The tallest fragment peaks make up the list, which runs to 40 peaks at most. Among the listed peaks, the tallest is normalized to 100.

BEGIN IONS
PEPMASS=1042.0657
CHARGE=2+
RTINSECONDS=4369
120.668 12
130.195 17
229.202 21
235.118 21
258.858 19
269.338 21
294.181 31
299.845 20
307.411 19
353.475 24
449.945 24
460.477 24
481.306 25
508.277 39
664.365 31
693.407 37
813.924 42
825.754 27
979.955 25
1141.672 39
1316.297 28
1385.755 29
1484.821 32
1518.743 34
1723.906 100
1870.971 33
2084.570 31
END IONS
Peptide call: VIFPHVEQNELLGVVDFK 90%
Modifications: none
Molecular formula: C98H151N23O27
Calculated mass: 2082.1150 Da
Mass error: +0.9 ppm
Intensity explained: 39%
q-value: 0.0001
Organism: Staphylococcus aureus
Precursor neutral mass: 2082.117 Da
Explained peaks:
294.181 → y2
508.277 → y4
664.365 → y6
813.924 → y14++
1723.906 → y15
1870.971 → y16
693.407 → b6

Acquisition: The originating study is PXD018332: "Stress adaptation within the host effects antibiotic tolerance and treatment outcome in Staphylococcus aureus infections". Species sampled: Staphylococcus aureus. Insoluble protein fraction digested with trypsin by microwave-assisted digestion (60°C, 30 min), dried, dissolved in 0.1% formic acid; nanoAcquity UPLC coupled to Q Exactive, HCD fragmentation. Recorded for this sample: extract: insoluble protein fraction, trypsin digest. enzyme=trypsin. Recorded on Q Exactive.